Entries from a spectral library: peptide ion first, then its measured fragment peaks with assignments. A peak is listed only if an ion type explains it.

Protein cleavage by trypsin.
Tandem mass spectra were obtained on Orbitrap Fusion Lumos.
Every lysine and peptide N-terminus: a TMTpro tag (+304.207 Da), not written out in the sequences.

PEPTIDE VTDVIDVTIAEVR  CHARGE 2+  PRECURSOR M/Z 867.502
175.118 ... 35 = y1 | 274.187 ... 56 = y2 | 376.287 ... 29 = a1 | 404.282 ... 57 = b1
505.330 ... 17 = b2 | 620.351 ... 61 = b3 | 719.425 ... 35 = b4 | 787.466 ... 100 = y7
832.502 ... 16 = b5 | 947.533 ... 37 = b6 | 1114.646 ... 41 = y10 | 1330.715 ... 29 = y12
Probability correct: 99%

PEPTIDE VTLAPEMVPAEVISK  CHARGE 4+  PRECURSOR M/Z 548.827
141.102 ... 6 = int. AP-28 | 169.097 ... 8 = int. AP | 227.103 ... 20 = int. PE | 298.140 ... 37 = int. APE
305.214 ... 11 = tag ion | 326.222 ... 7 = y3^2 | 358.143 ... 20 = int. PEM | 397.208 ... 20 = int. VPAE
404.282 ... 13 = b1 | 451.319 ... 49 = y1 | 457.210 ... 9 = int. PEMV | 487.319 ... 12 = b2-18
505.330 ... 33 = b2 | 538.352 ... 100 = y2 | 590.423 ... 6 = a3 | 600.401 ... 7 = b3-18
618.415 ... 48 = b3 | 651.437 ... 20 = y3 | 689.451 ... 65 = b4 | 915.544 ... 15 = b6
1046.582 ... 8 = b7 | 1145.653 ... 9 = b8
Probability correct: 99%

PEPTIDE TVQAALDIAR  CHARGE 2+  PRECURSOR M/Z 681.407
175.119 ... 36 = y1 | 229.129 ... 6 = y2-17 | 246.156 ... 8 = y2 | 300.155 ... 5 = int. ALD
305.214 ... 10 = tag ion | 359.240 ... 100 = y3 | 406.262 ... 21 = b1 | 457.240 ... 5 = y4-17
474.267 ... 7 = y4 | 477.335 ... 3 = a2 | 487.320 ... 4 = b2-18 | 505.331 ... 14 = b2
587.352 ... 4 = y5 | 633.389 ... 21 = b3 | 658.390 ... 6 = y6 | 704.424 ... 18 = b4
729.422 ... 9 = y7 | 775.464 ... 18 = b5 | 840.464 ... 3 = y8-17 | 857.481 ... 5 = y8
888.547 ... 5 = b6 | 956.554 ... 8 = y9 | 1003.573 ... 24 = b7
Probability correct: 99%

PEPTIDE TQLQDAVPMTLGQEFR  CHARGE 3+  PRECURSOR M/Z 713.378
175.118 ... 4 = y1 | 197.128 ... 2 = int. VP | 201.105 ... 11 = int. PM-28 | 229.100 ... 7 = int. PM
242.149 ... 4 = int. QL | 244.092 ... 17 = int. QD | 312.137 ... 5 = int. PMT-18 | 315.129 ... 5 = int. QDA
322.187 ... 9 = y2 | 330.147 ... 9 = int. PMT | 357.176 ... 11 = int. LQD | 406.262 ... 12 = b1
451.229 ... 2 = y3 | 482.239 ... 2 = y8-18^2 | 506.326 ... 3 = a2 | 516.309 ... 5 = b2-18
530.764 ... 4 = y9-18^2 | 534.320 ... 73 = b2 | 539.770 ... 6 = y9^2 | 579.286 ... 3 = y4
619.284 ... 2 = y5-17 | 619.409 ... 5 = a3 | 630.378 ... 4 = b3-17 | 636.308 ... 19 = y5
647.404 ... 49 = b3 | 749.392 ... 11 = y6 | 775.463 ... 8 = b4 | 850.439 ... 26 = y7
873.465 ... 2 = b5-17 | 890.489 ... 28 = b5 | 933.530 ... 3 = a6 | 961.526 ... 35 = b6
981.479 ... 14 = y8 | 1061.500 ... 3 = y9-17 | 1078.532 ... 100 = y9 | 1177.602 ... 3 = y10
1363.668 ... 1 = y12 | 1364.665 ... 2 = y12 M+1
Probability correct: 99%